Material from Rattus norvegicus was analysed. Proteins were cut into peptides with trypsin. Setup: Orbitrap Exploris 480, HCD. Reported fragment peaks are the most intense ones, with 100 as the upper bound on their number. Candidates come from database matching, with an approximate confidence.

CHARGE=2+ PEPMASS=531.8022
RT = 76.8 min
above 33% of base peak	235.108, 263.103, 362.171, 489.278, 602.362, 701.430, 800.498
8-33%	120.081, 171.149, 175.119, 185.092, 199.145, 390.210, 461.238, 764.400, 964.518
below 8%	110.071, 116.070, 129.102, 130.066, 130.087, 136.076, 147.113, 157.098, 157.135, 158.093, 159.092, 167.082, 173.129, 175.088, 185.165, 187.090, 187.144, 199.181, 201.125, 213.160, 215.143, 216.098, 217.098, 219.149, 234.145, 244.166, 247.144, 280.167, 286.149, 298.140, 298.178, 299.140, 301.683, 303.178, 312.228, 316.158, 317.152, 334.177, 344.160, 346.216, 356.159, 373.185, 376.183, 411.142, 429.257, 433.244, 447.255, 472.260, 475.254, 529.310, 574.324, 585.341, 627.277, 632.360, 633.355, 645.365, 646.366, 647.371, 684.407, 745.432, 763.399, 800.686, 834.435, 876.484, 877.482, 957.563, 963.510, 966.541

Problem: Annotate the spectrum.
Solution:
| m/z | ion |
|---|---|
| 175.12 | y1 |
| 303.18 | y2 |
| 390.21 | y3 |
| 489.28 | y4 |
| 602.36 | y5 |
| 301.68 | y5^2 |
| 701.43 | y6 |
| 800.50 | y7 |
| 263.10 | b2 |
| 362.17 | b3 |
| 461.24 | b4 |
| 574.32 | b5 |
| 158.09 | y1-NH3 |
| 286.15 | y2-NH3 |
| 373.19 | y3-NH3 |
| 585.34 | y5-NH3 |
| 684.41 | y6-NH3 |
| 344.16 | b3-H2O |
| 235.11 | a2 |
| 334.18 | a3 |
| 433.24 | a4 |
| 171.15 | internal VV-CO |
| 185.17 | internal VL-CO |
| 199.15 | internal VV |
| 213.16 | internal VL |
| 216.10 | internal SQ |
| 219.15 | internal FV-CO |
| 247.14 | internal FV |
| 312.23 | internal VVL |
| 346.22 | internal FVV |
| 120.08 | immonium F |

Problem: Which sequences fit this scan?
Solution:
  DFVVLVSQR: 0.99

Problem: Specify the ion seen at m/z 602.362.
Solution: At m/z 602.362: y5, corresponding to the last 5 residues (LVSQR), charge 1+.